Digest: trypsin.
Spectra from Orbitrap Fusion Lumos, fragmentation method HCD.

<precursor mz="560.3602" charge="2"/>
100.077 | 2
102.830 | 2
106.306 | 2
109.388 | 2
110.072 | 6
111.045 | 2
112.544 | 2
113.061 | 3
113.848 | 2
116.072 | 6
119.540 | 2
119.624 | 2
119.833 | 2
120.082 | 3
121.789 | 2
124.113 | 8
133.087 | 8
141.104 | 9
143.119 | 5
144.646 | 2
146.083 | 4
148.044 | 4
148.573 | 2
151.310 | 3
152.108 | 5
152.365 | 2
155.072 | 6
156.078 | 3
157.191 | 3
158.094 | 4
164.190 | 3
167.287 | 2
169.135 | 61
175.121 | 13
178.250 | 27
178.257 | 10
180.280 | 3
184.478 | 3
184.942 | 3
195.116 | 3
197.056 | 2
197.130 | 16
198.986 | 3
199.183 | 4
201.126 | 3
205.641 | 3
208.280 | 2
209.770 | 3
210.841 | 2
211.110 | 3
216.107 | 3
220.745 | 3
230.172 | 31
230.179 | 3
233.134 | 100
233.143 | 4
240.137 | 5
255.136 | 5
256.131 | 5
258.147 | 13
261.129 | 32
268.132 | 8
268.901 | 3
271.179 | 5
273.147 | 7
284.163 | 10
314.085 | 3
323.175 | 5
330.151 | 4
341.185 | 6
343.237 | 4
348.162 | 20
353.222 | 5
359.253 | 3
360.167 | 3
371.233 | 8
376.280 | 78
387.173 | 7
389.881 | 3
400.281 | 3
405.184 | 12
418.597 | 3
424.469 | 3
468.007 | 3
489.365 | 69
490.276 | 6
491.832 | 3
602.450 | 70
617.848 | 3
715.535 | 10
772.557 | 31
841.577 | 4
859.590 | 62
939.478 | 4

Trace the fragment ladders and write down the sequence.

The precursor ion at m/z 560.3602 carries charge 2+, so its neutral mass is 1118.706 Da.

y series, C-terminal residue first, counted from water plus a proton (19.018):
y1 376.280: +357.262 = K(+229.16)
y2 489.365: +113.085 = L/I
y3 602.450: +113.085 = L/I
y4 715.535: +113.085 = L/I
y5 772.557: +57.022 = G
y6 859.590: +87.033 = S
From the last y ion to the intact peptide (MH+): 260.12 = a gap that fits L/I + M(+15.99), or P + Y (order open)

For the b series, read from the N-terminus and start from a proton (1.007):
b2 261.129: +260.122 = a gap that fits L/I + M(+15.99), or P + Y (order open)
b3 348.162: +87.033 = S
b4 405.184: +57.022 = G

Putting the steps together: (260.122 Da)SGLLLK[TMT6plex]. This is not a full sequence. L = Leu or Ile.

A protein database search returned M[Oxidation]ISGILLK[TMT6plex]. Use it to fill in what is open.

260.122: M[Oxidation]I, 260.119 by calculation
The peptide's calculated mass is 1118.694 Da.

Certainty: 99%
Fragment annotation:
197.130 b2-CH4SO
201.126 internal IS
230.172 cleaved tag
233.134 a2
240.137 internal ISG-H2O
258.147 internal ISG
261.129 b2
284.163 b3-CH4SO
330.151 b3-H2O
341.185 b4-CH4SO
348.162 b3
359.253 y1-NH3
371.233 internal ISGI
376.280 y1
387.173 b4-H2O
405.184 b4
489.365 y2
602.450 y3
715.535 y4
772.557 y5
841.577 y6-H2O
859.590 y6